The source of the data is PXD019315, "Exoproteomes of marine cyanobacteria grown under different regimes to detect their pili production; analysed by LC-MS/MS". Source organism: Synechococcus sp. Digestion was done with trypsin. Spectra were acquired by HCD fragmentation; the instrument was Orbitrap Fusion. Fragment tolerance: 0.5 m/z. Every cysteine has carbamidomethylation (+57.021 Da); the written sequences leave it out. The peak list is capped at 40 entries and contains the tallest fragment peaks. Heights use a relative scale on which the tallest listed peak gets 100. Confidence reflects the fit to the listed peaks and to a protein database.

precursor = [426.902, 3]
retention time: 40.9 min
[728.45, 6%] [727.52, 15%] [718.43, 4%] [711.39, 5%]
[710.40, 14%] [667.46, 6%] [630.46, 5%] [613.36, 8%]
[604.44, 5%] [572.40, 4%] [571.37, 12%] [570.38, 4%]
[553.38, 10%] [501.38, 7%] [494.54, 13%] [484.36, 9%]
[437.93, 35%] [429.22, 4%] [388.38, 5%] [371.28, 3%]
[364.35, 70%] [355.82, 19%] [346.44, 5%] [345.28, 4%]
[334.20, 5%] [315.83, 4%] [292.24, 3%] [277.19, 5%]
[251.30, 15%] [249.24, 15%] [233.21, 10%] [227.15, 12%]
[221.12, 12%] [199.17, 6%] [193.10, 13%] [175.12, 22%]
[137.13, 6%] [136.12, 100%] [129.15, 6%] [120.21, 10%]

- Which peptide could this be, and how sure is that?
  #1 AGYLFPEIGRR: 99%

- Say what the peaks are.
  Imm-Y 136.12; y6^2+ 364.35; y7^2+ 437.93; y1 175.12; y4^2+ 251.30; y6 727.52; y6-NH3 710.40; y8^2+ 494.54; Imm-F 120.21; y4-NH3 484.36; y4 501.38; y6 M+1 728.45; b2 129.15; y5 630.46; y6-NH3 M+1 711.39; y10^2+ 604.44; y3 388.38; y5^2+ 315.83; y3-NH3 371.28; b3 292.24